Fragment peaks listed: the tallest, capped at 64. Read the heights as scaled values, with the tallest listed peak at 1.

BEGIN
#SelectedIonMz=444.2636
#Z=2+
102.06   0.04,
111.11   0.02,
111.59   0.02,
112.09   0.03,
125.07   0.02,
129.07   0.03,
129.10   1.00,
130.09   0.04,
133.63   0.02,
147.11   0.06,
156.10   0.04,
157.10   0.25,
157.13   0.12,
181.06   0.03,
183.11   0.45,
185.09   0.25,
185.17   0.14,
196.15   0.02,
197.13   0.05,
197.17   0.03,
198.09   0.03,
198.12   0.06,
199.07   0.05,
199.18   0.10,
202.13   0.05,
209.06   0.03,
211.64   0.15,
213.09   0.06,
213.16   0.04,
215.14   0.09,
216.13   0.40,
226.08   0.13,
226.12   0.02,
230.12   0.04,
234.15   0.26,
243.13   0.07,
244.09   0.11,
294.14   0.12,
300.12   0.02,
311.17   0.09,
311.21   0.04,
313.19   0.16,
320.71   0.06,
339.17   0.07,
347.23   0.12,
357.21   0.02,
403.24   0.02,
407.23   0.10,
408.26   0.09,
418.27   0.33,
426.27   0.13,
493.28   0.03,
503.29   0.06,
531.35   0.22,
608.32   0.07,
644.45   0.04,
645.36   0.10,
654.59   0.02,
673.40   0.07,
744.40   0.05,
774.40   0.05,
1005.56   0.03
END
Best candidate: ENIIALSK (confidence 0.99)
Formula: C39H70N10O13 | Mass error: +0.3 ppm | Explained intensity: 43% | Organism: Bacillus subtilis | Measured neutral mass: 886.513 Da | Residues the ladder does not order: E1-N2
Ions assigned:
mz,ion
129.10,y1-H2O
216.13,y2-H2O
418.27,y4
234.15,y2
531.35,y5
226.08,b2-H2O
347.23,y3
244.09,b2
339.17,b3-H2O
147.11,y1
130.09,y1-NH3
102.06,a1

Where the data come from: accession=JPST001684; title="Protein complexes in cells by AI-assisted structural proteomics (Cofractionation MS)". Organism of origin: Bacillus subtilis subsp. subtilis str. 168. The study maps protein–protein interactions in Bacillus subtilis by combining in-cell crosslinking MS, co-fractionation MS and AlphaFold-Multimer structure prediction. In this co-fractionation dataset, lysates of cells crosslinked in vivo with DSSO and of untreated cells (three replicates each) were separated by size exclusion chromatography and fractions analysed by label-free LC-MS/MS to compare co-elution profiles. Sample details: strain: 168. Digestion was done with trypsin. The instrument in this experiment was Q Exactive.